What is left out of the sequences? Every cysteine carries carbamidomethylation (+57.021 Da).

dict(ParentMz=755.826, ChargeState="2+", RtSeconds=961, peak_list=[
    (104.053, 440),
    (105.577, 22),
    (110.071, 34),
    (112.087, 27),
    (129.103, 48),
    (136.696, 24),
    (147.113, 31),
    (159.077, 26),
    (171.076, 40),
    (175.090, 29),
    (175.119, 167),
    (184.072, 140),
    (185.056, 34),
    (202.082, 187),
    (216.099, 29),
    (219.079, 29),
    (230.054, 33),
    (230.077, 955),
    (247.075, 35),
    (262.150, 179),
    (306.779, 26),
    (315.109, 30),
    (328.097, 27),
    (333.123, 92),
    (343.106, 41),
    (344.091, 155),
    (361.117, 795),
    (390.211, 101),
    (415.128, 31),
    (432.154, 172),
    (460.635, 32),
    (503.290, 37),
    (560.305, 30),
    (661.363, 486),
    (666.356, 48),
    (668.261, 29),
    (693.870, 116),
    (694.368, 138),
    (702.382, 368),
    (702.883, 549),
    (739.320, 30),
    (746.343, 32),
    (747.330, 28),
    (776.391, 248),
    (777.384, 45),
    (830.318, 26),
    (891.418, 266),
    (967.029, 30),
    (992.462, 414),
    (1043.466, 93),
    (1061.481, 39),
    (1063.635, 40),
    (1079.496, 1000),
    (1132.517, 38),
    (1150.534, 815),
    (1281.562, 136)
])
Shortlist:
#1 NDMASTDDGTLQSR (secure, 99%)
Mods: none; Molecular formula: C57H95N19O27S; Theoretical neutral mass: 1509.6365 Da; Intensity explained: 76%; Cleavages seen: 11 of 13; From protein: Ran-binding protein 3 (RANBP3, Q9H6Z4); Position in protein: 429-442; Organism: Homo sapiens; Precursor neutral mass: 1509.637 Da; Order not fixed by the main ion series: N1-D2, G9-T10
Fragment annotation:
104.053,immonium M
112.087,immonium R-NH3
159.077,AS internal
175.119,y1
202.082,a2
216.099,QS internal
219.079,DM-CO internal
230.077,b2
247.075,DM internal
262.150,y2
333.123,a3
343.106,b3-H2O
344.091,b3-NH3
361.117,b3
390.211,y3
415.128,b4-NH3
432.154,b4
503.290,y4
661.363,y6
776.391,y7
891.418,y8
992.462,y9
1061.481,y10-H2O
1079.496,y10
1132.517,y11-H2O
1150.534,y11
1281.562,y12

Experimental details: The sample analysed here came from Homo sapiens. Experimental condition: run type: fraction series; strain: Hep3B; material: cells; health: hepatocellular carcinoma; method: Q Exactive, data-dependent LC-MS/MS; fraction: fraction 14. Tandem mass spectra were obtained by HCD.